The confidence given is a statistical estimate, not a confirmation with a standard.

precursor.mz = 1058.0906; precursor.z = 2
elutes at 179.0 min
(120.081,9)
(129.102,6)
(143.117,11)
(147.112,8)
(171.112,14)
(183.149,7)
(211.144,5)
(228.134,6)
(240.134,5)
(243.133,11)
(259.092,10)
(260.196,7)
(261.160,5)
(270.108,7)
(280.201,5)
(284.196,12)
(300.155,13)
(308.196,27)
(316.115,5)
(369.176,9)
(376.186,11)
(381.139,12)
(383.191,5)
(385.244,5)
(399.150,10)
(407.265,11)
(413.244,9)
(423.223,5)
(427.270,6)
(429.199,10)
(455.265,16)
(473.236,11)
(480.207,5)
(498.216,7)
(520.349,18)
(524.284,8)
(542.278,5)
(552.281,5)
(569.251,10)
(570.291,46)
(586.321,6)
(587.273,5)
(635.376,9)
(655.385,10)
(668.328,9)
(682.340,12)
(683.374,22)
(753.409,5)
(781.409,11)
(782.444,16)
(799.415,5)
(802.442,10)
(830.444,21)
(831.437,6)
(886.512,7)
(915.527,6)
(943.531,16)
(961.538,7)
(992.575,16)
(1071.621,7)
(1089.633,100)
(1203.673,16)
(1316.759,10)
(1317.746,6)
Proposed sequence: LGIEEGTVLNPPIFDLFLK
Reliability: 99%
Other contenders: none
Modifications: none | Share of listed intensity explained: 72% | Backbone bonds with an ion: 14 of 18 | Stretches of unproven order: L1-G2, G6-V8, P12-I13
Annotated peaks:
F immonium: 120.081
y1-H2O+: 129.102
a2+: 143.117
y1+: 147.112
b2+: 171.112
internal-PI-CO: 183.149
internal-PI: 211.144
internal-LN: 228.134
internal-IE: 243.133
internal-EE: 259.092
y2+: 260.196
internal-IF: 261.160
b3+: 284.196
internal-GIE: 300.155
internal-PPI: 308.196
internal-EEG: 316.115
internal-IFD: 376.186
a4+: 385.244
y3+: 407.265
b4+: 413.244
internal-GIEE: 429.199
internal-PPIF: 455.265
internal-PIFD: 473.236
y4+: 520.349
b5+: 542.278
internal-PPIFD: 570.291
internal-PIFDL: 586.321
y5+: 635.376
b7-H2O+: 682.340
internal-PPIFDL: 683.374
b8-H2O+: 781.409
y6+: 782.444
b8+: 799.415
y8+: 992.575
y9-H2O+: 1071.621
y9+: 1089.633
y10+: 1203.673
y11+: 1316.759

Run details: Species in the dataset: Candida albicans and Proteus mirabilis HI4320. The peptides come from proteins digested with trypsin. Measurements were performed with Q Exactive HF as the instrument.